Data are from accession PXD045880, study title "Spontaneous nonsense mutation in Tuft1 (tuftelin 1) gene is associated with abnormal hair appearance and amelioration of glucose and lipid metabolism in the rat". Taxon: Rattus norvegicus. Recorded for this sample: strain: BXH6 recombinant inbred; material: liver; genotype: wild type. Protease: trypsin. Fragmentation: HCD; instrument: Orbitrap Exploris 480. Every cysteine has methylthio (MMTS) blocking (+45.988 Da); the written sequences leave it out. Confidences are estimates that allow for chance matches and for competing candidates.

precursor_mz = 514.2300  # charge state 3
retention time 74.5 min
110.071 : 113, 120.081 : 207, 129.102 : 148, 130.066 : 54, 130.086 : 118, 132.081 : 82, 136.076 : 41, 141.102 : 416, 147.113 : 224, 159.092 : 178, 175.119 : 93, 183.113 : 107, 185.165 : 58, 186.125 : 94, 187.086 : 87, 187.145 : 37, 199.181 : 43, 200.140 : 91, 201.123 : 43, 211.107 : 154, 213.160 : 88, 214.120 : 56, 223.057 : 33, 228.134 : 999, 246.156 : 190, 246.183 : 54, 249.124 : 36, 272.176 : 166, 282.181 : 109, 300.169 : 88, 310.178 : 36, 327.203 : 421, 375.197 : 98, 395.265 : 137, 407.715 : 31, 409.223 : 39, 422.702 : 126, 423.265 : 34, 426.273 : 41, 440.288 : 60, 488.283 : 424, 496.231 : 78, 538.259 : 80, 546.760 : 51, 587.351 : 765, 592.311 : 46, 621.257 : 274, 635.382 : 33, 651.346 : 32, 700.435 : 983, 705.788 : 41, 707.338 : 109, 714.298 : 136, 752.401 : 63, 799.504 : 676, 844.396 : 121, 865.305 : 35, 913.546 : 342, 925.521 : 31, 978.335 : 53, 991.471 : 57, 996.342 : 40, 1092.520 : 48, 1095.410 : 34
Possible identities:
  LWCTFHDQSMVK, near certain
PTMs: only the fixed ones
Elemental formula: C68H101N17O18S3
Backbone bonds with an ion: 9 of 11
Precursor neutral mass: 1539.668 Da
Residues whose order the peaks leave open: Q8-M10
Fragment matches: 621.26 y(10)++; 147.11 y(1)+; 120.08 Imm-F; 159.09 Imm-W; 272.18 a(2)+; 129.10 y(1)-H2O+; 714.30 y(11)++; 422.70 y(7)++; 844.40 y(7)+; 130.09 y(1)-NH3+; 110.07 Imm-H; 707.34 y(6)+; 300.17 b(2)+; 496.23 y(8)++; 991.47 y(8)+; 246.18 y(2)+; 546.76 y(9)++; 1092.52 y(9)+; 592.31 y(5)+; 705.79 y(11)-NH3++